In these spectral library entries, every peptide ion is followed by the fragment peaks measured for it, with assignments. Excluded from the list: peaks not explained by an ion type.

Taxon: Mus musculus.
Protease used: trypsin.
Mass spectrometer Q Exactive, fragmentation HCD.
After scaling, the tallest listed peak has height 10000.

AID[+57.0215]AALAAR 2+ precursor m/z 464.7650
86.097	10000 (imm L/I)
157.134	6289 (a2)
158.093	533 (y1-NH3)
175.119	1409 (y1)
185.128	1655 (b2)
216.098	877 (D[+57.0215]A-CO internal)
229.130	294 (y2-NH3)
244.093	869 (D[+57.0215]A internal)
256.165	309 (AAL internal)
300.166	219 (y3-NH3)
315.129	814 (D[+57.0215]AA internal)
317.193	471 (y3)
357.176	825 (b3)
428.216	239 (b4)
430.277	782 (y4)
501.315	1514 (y5)
572.351	1761 (y6)
744.399	2668 (y7)
ID confidence: high, 90%

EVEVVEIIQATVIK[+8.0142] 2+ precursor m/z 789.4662
137.116	420 (y1-H2O)
155.127	1353 (y1)
171.150	562 (VV-CO internal)
199.145	660 (VV internal)
201.123	10000 (a2)
211.108	4929 (b2-H2O)
215.139	531 (EI-CO internal)
229.118	8882 (b2)
242.150	953 (IQ internal)
243.135	640 (EI internal)
268.211	1170 (y2)
310.175	578 (VEV-H2O internal)
313.188	461 (IQA internal)
328.187	1616 (VEV internal)
340.150	4302 (b3-H2O)
342.202	1488 (VEI internal)
358.160	6504 (b3)
367.281	1093 (y3)
400.218	529 (QATV internal)
429.235	869 (a4)
439.219	2659 (b4-H2O)
441.273	423 (VVEI internal)
455.285	454 (VEII internal)
457.229	2859 (b4)
468.327	1986 (y4)
538.292	840 (b5-H2O)
539.366	1855 (y5)
649.410	455 (y6-H2O)
650.398	995 (y6-NH3)
667.421	1920 (y6)
780.508	2913 (y7)
893.590	2617 (y8)
1005.614	450 (y9-NH3)
1022.632	3533 (y9)
1121.700	3501 (y10)
1220.768	814 (y11)
1349.806	469 (y12)
ID confidence: very high, 99%

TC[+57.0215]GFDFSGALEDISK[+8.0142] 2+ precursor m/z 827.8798
120.081	3924 (imm F)
133.043	1217 (imm C(cam))
137.116	2007 (y1-H2O)
155.127	1909 (y1)
177.102	1121 (GF-CO internal)
185.128	571 (AL internal)
201.123	1512 (IS internal)
205.097	680 (GF internal)
216.098	1027 (SGA internal)
218.059	2699 (C[+57.0215]G internal)
224.149	1229 (y2-H2O)
234.091	3760 (a2)
235.108	948 (FS internal)
242.159	5936 (y2)
243.134	769 (LE internal)
262.086	10000 (b2)
263.102	751 (FD internal)
301.096	682 (b3-H2O)
319.107	6201 (b3)
329.181	1000 (SGAL internal)
355.243	2932 (y3)
358.161	2457 (LED internal)
365.127	2154 (C[+57.0215]GF internal)
429.197	817 (ALED internal)
470.270	5091 (y4)
480.154	2636 (C[+57.0215]GFD internal)
563.193	826 (b5-H2O)
581.203	1149 (b5)
581.301	679 (y5-H2O)
599.313	3714 (y5)
712.396	2905 (y6)
783.435	1571 (y7)
840.455	4190 (y8)
909.480	694 (y9-H2O)
927.487	5786 (y9)
1074.556	3302 (y10)
1189.582	3515 (y11)
1336.652	1019 (y12)
1393.675	3090 (y13)
ID confidence: very high, 99%